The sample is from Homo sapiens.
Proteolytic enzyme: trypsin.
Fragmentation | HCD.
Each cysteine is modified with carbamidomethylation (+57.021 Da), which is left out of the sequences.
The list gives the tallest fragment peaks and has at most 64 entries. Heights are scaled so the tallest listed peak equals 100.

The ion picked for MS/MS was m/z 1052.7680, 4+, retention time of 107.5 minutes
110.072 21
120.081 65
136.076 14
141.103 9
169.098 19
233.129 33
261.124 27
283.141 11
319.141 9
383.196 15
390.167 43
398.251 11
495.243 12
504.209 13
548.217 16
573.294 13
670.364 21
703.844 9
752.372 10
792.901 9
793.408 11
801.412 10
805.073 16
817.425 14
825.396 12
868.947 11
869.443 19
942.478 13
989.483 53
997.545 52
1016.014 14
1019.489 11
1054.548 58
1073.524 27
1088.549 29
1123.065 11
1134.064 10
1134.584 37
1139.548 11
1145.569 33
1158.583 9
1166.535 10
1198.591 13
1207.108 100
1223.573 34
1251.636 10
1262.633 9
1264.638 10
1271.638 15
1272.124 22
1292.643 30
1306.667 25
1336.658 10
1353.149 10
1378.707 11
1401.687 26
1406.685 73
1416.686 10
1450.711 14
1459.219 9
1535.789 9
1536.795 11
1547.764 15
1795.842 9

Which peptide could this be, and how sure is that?
RLQSGQFGDVGFNPYEPAVDFFSGDVMIHPVTNRPADK
Posterior probability: 99%

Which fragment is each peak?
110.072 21 H immonium
120.081 65 F immonium
136.076 14 Y immonium
141.103 9 internal-PA-CO
169.098 19 internal-PA
233.129 33 internal-PY-CO
261.124 27 internal-PY
283.141 11 ?
319.141 9 internal-GFN
383.196 15 internal-PAVD
390.167 43 internal-PYE
398.251 11 b3
495.243 12 b9^2
504.209 13 internal-NPYE
548.217 16 ?
573.294 13 b11^2
670.364 21 b6
703.844 9 b13^2
752.372 10 b14^2
792.901 9 ?
793.408 11 ?
801.412 10 y7
805.073 16 y22^3
817.425 14 b7
825.396 12 b15-NH3^2
868.947 11 y16^2
869.443 19 y16^2 isotope
942.478 13 y17^2
989.483 53 b9
997.545 52 y9
1016.014 14 y18^2
1019.489 11 ?
1054.548 58 ?
1073.524 27 y19^2
1088.549 29 b10
1123.065 11 y20^2
1134.064 10 ?
1134.584 37 y10
1139.548 11 ?
1145.569 33 b11
1158.583 9 y21^2
1166.535 10 ?
1198.591 13 y22-NH3^2
1207.108 100 y22^2
1223.573 34 ?
1251.636 10 ?
1262.633 9 y23-H2O^2
1264.638 10 a12
1271.638 15 y23^2
1272.124 22 ?
1292.643 30 b12
1306.667 25 ?
1336.658 10 ?
1353.149 10 y24^2
1378.707 11 y12
1401.687 26 y25^2
1406.685 73 b13
1416.686 10 ?
1450.711 14 ?
1459.219 9 ?
1535.789 9 ?
1536.795 11 ?
1547.764 15 ?
1795.842 9 b16

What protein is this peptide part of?
Ribosome biogenesis protein BOP1 (BOP1, Q14137), residues 206 to 243.

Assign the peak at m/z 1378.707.
The ion observed at m/z 1378.707 is y12. It represents the last 12 residues (MIHPVTNRPADK), charge 1+.

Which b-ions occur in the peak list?
b3, b6, b7, b9, b10, b11, b12, b13, b14 and b16.

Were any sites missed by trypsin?
n = 1; after R1.